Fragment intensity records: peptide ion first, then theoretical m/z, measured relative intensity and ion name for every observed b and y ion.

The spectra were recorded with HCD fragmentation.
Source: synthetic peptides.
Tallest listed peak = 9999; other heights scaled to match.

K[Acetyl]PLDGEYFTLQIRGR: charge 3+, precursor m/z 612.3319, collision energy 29
268.166, 800 (b2) / 381.250, 1100 (b3) / 495.796, 100 (y8++) / 496.277, 400 (b4) / 577.327, 700 (y9++) / 641.849, 200 (y10++) / 670.359, 3798 (y11++) / 727.873, 4699 (y12++) /
784.415, 5297 (y13++) / 832.941, 9999 (y14++) / 845.404, 100 (b7)

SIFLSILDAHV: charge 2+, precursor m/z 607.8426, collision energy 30
201.123, 6098 (b2) / 255.145, 3100 (y2) / 326.182, 1899 (y3) / 348.192, 6098 (b3) / 441.209, 2099 (y4) / 461.276, 700 (b4) / 507.785, 200 (y9++) / 548.308, 300 (b5) /
554.293, 3200 (y5) / 667.377, 2199 (y6) / 754.409, 9999 (y7) / 867.493, 3798 (y8) / 1014.562, 5000 (y9)

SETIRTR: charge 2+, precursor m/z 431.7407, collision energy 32
175.119, 9999 (y1) / 217.082, 7680 (b2) / 273.180, 870 (y4++) / 276.167, 2898 (y2) / 318.130, 2319 (b3) / 323.703, 6523 (y5++) / 388.225, 1449 (y6++) / 545.352, 1594 (y4) /
587.315, 1160 (b5) / 646.399, 1883 (y5) / 688.362, 1014 (b6)

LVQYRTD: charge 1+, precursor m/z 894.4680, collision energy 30
213.160, 3401 (b2) / 341.218, 7699 (b3) / 391.194, 1899 (y3) / 554.257, 2700 (y4) / 660.383, 9901 (b5) / 761.430, 9999 (b6)

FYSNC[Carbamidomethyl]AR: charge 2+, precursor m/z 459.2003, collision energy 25
175.119, 200 (y1) / 246.156, 100 (y2) / 311.139, 1200 (b2) / 385.666, 400 (y6++) / 398.171, 100 (b3) / 406.187, 300 (y3) / 520.230, 900 (y4) / 607.262, 9999 (y5) /
770.325, 1899 (y6)

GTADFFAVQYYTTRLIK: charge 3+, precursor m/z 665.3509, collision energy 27
147.113, 555 (y1) / 159.076, 2778 (b2) / 230.114, 111 (b3) / 260.197, 222 (y2) / 345.140, 1000 (b4) / 373.281, 111 (y3) / 492.209, 555 (b5) / 529.306, 222 (y8++) /
593.335, 778 (y9++) / 630.430, 111 (y5) / 642.869, 1666 (y10++) / 678.388, 4221 (y11++) / 731.477, 444 (y6) / 751.922, 7333 (y12++) / 825.456, 5224 (y13++) / 882.970, 7446 (y14++) /
894.541, 778 (y7) / 918.488, 9999 (y15++) / 1057.604, 889 (y8) / 1185.663, 778 (y9) / 1284.731, 222 (y10) / 1355.768, 222 (y11)

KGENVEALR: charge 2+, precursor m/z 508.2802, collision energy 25
175.119, 3186 (y1) / 186.124, 1318 (b2) / 288.203, 440 (y2) / 315.166, 1648 (b3) / 359.240, 2637 (y3) / 429.209, 330 (b4) / 488.283, 2966 (y4) / 528.278, 769 (b5) /
587.351, 1428 (y5) / 657.320, 989 (b6) / 701.394, 1868 (y6) / 728.357, 440 (b7) / 830.437, 1648 (y7) / 841.441, 1098 (b8) / 887.458, 9999 (y8)

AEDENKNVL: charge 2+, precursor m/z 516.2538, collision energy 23
132.102, 5497 (y1) / 201.087, 6000 (b2) / 231.170, 1400 (y2) / 316.114, 1200 (b3) / 345.213, 200 (y3) / 401.172, 3200 (b7++) / 416.214, 300 (y7++) / 445.157, 400 (b4) /
450.707, 3701 (b8++) / 473.308, 400 (y4) / 480.735, 400 (y8++) / 559.199, 400 (b5) / 587.351, 1400 (y5) / 687.294, 2300 (b6) / 716.394, 1100 (y6) / 801.337, 9999 (b7) /
831.421, 8500 (y7) / 900.406, 8998 (b8) / 960.463, 300 (y8)

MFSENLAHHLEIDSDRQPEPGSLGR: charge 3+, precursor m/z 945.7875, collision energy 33
175.119, 2800 (y1) / 279.116, 2099 (b2) / 366.148, 1100 (b3) / 548.797, 3501 (y10++) / 586.331, 6201 (y6) / 649.826, 9999 (y12++) / 715.373, 1200 (y7) / 763.882, 1899 (y14++) /
812.426, 5097 (y8) / 828.403, 2400 (y15++) / 884.945, 6000 (y16++) / 930.414, 1400 (b8) / 953.474, 9398 (y17++) / 1022.004, 6899 (y18++) / 1057.522, 5297 (y19++) / 1067.473, 1600 (b9) /
1096.586, 1700 (y10) / 1114.064, 1700 (y20++) / 1171.086, 2199 (y21++) / 1279.123, 2400 (y23++) / 1298.645, 1100 (y12) / 1413.672, 900 (y13)

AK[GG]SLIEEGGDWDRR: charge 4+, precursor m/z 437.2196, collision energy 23
166.114, 100 (y2++) / 175.119, 100 (y1) / 257.653, 100 (b4++) / 314.182, 300 (b2) / 316.667, 600 (y4++) / 331.220, 700 (y2) / 374.180, 100 (y5++) / 378.716, 200 (b6++) /
401.214, 400 (b3) / 402.691, 400 (y6++) / 411.527, 300 (y10+++) / 431.202, 4499 (y7++) / 495.723, 5497 (y8++) / 514.298, 4399 (b4) / 558.945, 100 (y13+++) / 560.244, 9999 (y9++) /
616.786, 2099 (y10++) / 627.382, 1500 (b5) / 632.326, 100 (y4) / 716.844, 200 (y12++) / 756.425, 400 (b6)